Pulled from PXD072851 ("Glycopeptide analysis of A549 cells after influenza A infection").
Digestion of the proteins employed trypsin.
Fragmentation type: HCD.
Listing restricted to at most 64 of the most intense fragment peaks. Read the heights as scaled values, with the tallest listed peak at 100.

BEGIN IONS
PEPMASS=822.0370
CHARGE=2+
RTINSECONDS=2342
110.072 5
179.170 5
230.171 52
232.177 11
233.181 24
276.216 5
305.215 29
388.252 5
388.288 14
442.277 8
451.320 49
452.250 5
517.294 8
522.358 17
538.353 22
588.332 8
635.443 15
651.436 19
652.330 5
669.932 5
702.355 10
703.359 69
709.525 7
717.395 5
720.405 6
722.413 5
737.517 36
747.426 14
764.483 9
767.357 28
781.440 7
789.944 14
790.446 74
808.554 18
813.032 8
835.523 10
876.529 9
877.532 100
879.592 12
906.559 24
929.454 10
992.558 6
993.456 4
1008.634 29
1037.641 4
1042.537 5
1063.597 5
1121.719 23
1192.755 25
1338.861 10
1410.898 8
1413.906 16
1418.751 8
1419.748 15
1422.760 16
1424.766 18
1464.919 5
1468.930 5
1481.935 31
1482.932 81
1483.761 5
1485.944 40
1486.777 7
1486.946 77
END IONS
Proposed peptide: (tmtpro)-K(tmtpro)AAELAK(tmtpro) [almost certain, 99%]
Bonds covered: 6 of 6
Residues whose order the peaks leave open: none
Marked peaks:
- y1 +K(tmtpro), 451.320
- y2 +A, 522.358
- y3 +L, 635.443
- y4 +E, 764.483
- y5 +A, 835.523
- y6 +A, 906.559
- b1 +(tmtpro)-K(tmtpro), 737.517
- b2 +A, 808.554
- b3 +A, 879.592
- b4 +E, 1008.634
- b5 +L, 1121.719
- b6 +A, 1192.755
- a1, 709.525
- p-H2O(2+), 813.032
- cleaved tag, 305.215
Probably co-isolated: (tmtpro)-M(ox)EADPELSK(tmtpro) (2+, m/z 822.44): y2 538.353, y3 651.436, b3 652.330, b4 767.357, y5 877.532, y6 992.558, b6 993.456, y7 1063.597